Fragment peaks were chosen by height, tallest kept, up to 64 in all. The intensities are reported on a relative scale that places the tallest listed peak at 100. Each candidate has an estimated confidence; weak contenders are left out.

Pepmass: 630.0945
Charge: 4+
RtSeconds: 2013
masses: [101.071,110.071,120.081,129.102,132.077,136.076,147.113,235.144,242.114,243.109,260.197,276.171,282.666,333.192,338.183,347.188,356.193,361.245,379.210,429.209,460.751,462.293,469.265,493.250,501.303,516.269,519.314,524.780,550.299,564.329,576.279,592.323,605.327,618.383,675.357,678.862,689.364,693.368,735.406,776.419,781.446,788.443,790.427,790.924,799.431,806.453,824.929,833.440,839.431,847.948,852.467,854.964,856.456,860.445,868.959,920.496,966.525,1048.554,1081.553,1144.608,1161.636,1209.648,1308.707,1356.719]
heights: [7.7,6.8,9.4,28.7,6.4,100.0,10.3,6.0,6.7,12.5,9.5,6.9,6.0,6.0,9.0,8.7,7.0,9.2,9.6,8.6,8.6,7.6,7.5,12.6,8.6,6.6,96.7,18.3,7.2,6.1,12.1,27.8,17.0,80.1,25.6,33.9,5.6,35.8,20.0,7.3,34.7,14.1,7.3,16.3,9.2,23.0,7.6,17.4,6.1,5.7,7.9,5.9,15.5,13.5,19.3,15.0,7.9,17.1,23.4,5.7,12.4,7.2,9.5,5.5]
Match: AGIHNVTLNQIFKDNAYVGTTLK
P(correct): 99%
Modified residues: none; Formula: C113H181N31O34; Calculated monoisotopic mass: 2516.3387 Da; Mass error: +4.0 ppm; Share of listed intensity explained: 92%; Bonds covered: 19 of 22; From protein: PKD/Chitinase domain-containing protein (Celly_2489, F0RI25); Protein's organism: Cellulophaga lytica; Order taken from the database: A1-H4
Peak labels:
101.071 a2
110.071 Imm-H
120.081 Imm-F
129.102 y1-H2O
136.076 Imm-Y
147.113 y1
243.109 int(NQ)
260.197 y2
276.171 int(FK)
338.183 b7-H2O 2+
347.188 b7 2+
356.193 int(LNQ)
361.245 y3
379.210 b4
429.209 int(KDNA)
460.751 b9 2+
462.293 y4
493.250 b5
501.303 y5-H2O
516.269 b10-NH3 2+
519.314 y5
524.780 b10 2+
564.329 a6
592.323 b6
605.327 y11 2+
618.383 y6
675.357 b7-H2O
678.862 y12 2+
693.368 b7
735.406 y13 2+
776.419 b14 2+
781.446 y7
788.443 b8-H2O
790.427 y14-H2O 2+
790.924 y14-NH3 2+
799.431 y14 2+
806.453 b8
824.929 b15-NH3 2+
833.440 b15 2+
847.948 y15-NH3 2+
856.456 y15 2+
860.445 b16-NH3 2+
868.959 b16 2+
920.496 b9
966.525 y9
1048.554 b10
1081.553 y10
1144.608 b11-NH3
1161.636 b11
1209.648 y11
1308.707 b12
1356.719 y12

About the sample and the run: The study's record names Cellulophaga lytica and Pseudosulfitobacter pseudonitzschiae. Sample details: material: cells from agar colonies; medium: RMAR agar (1.2% agar). Proteins were subjected to digestion with trypsin. Instrument: Orbitrap Exploris 480; fragmentation: HCD.